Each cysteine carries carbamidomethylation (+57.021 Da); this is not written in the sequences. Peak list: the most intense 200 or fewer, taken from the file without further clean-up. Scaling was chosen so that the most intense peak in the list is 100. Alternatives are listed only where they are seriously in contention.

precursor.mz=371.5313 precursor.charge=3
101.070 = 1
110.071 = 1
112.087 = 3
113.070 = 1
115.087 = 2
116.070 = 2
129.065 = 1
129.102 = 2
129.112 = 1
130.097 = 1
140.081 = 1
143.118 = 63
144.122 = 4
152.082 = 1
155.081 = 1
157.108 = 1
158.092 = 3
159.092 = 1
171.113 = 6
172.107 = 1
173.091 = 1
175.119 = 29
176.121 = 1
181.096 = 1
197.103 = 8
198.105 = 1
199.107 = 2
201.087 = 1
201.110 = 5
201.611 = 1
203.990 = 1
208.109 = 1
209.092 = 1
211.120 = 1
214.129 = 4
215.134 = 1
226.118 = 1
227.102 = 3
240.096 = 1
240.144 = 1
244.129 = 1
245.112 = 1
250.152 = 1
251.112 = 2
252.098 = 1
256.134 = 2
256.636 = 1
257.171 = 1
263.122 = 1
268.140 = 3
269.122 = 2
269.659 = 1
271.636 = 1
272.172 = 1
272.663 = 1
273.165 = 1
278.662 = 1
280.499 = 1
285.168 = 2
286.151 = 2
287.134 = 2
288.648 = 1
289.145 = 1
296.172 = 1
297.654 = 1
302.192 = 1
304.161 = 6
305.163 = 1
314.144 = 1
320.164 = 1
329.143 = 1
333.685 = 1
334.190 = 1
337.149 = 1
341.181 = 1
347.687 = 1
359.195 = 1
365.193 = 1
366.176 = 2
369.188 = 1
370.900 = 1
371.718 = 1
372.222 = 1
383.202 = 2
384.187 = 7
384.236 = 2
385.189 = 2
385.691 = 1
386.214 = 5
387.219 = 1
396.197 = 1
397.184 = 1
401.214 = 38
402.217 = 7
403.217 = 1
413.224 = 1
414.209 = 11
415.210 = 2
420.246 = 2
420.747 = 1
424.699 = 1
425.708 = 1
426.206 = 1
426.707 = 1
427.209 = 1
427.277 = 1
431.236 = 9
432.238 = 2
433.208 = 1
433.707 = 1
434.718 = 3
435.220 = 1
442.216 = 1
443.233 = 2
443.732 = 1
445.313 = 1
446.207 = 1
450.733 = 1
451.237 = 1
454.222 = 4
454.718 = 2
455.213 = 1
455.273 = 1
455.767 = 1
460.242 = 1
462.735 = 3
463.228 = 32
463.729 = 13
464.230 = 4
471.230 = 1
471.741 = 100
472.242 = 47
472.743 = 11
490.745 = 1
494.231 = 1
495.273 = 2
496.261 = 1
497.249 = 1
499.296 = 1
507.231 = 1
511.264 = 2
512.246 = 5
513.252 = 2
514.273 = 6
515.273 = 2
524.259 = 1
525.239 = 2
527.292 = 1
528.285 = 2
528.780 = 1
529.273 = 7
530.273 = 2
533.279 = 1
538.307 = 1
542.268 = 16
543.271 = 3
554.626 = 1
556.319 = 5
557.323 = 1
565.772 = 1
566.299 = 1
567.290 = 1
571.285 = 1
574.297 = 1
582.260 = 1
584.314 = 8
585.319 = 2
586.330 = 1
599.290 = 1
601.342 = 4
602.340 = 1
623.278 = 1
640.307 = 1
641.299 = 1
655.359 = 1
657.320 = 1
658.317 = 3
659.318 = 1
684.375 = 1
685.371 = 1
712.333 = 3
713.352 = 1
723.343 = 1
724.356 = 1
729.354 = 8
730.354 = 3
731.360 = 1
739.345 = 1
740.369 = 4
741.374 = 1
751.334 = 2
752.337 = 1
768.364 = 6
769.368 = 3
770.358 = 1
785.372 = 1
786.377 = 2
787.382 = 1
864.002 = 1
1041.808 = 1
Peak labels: immonium Q 101.070, immonium R-NH3 112.087, immonium R 129.112, a2 143.118, a2 isotope 144.122, y1-H2O 157.108, y1-NH3 158.092, b2 171.113, int. AE-CO 173.091, y1 175.119, y1 isotope 176.121, int. PE-CO 199.107, int. AE 201.087, y3^2 201.110, y3^2 isotope 201.611, int. PE-H2O 209.092, int. GR 214.129, int. GR isotope 215.134, int. QP 226.118, int. PE 227.102, y4-H2O^2 256.134, y4-H2O^2 isotope 256.636, int. GRA 285.168, y2-H2O 286.151, y2-NH3 287.134, y2 304.161, y2 isotope 305.163, int. AEQ 329.143, b7-H2O^2 347.687, y3-H2O 383.202, y3-NH3 384.187, b4 384.236, y3-NH3 isotope 385.189, y3 401.214, y3 isotope 402.217, y3 2nd isotope 403.217, int. GRAE 414.209, int. GRAE isotope 415.210, a5 427.277, y7-NH3^2 434.718, y7-NH3^2 isotope 435.220, y7^2 443.233, y7^2 isotope 443.732, b5 455.273, y8-H2O^2 462.735, y8-NH3^2 463.228, y8-NH3^2 isotope 463.729, y8-NH3^2 2nd isotope 464.230, y8^2 471.741, y8^2 isotope 472.242, y8^2 2nd isotope 472.743, y4-H2O 511.264, y4-NH3 512.246, y4-NH3 isotope 513.252, y9^2 528.285, y4 529.273, y4 isotope 530.273, a6 556.319, a6 isotope 557.323, b6-H2O 566.299, b6-NH3 567.290, b6 584.314, b6 isotope 585.319, y5-H2O 640.307, y5 658.317, y5 isotope 659.318, y6-NH3 712.333, y6 729.354, y6 isotope 730.354, y6 2nd isotope 731.360
Proposed peptide: GLGRAEQPER, 0.99
Modifications: none
Bond coverage: 9 of 9
Neutral mass: 1111.572 Da

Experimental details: Experimental condition: run type: standard. These are HCD spectra. Origin: chemical peptide synthesis.